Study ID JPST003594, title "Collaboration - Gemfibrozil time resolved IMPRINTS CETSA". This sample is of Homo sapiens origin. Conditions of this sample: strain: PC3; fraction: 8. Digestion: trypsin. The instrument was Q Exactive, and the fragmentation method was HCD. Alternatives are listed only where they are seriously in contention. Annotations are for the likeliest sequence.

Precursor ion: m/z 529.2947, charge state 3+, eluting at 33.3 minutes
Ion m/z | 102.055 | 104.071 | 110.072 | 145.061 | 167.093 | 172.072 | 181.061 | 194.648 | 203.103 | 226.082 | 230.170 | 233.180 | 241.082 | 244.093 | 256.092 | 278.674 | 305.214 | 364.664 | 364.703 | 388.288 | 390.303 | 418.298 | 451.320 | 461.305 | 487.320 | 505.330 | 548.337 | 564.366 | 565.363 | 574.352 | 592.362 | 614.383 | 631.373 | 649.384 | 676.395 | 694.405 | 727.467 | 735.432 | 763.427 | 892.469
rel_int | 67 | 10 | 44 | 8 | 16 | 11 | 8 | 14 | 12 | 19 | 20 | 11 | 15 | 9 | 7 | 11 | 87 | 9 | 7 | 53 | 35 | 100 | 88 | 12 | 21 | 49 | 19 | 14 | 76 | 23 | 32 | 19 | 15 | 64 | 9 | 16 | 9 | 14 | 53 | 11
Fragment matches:
b1 418.298
y1 451.320
tag ion 305.214
y2 565.363
Imm-E 102.055
b4 649.384
b5 763.427
b2 505.330
a1 390.303
b3 592.362
b3-18 574.352
b2-18 487.320
internal NE-18 226.082
y2-17 548.337
y3 694.405
b4-18 631.373
a5 735.432
a3 564.366
internal GN 172.072
b6 892.469
internal NE 244.093
y3-18 676.395
internal SG 145.061
Ranking:
* [TMTpro]-LSSGNEENK[TMTpro], probability 99%
Chemical formula: C54[13C]14H114N14[15N]4O24; Cleavages seen: 8 of 8; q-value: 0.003; From protein: Cysteine and histidine-rich domain-containing protein 1 (CHORDC1, Q9UHD1); Protein positions: 135-143; Protein's organism: Homo sapiens; Neutral mass: 1584.862 Da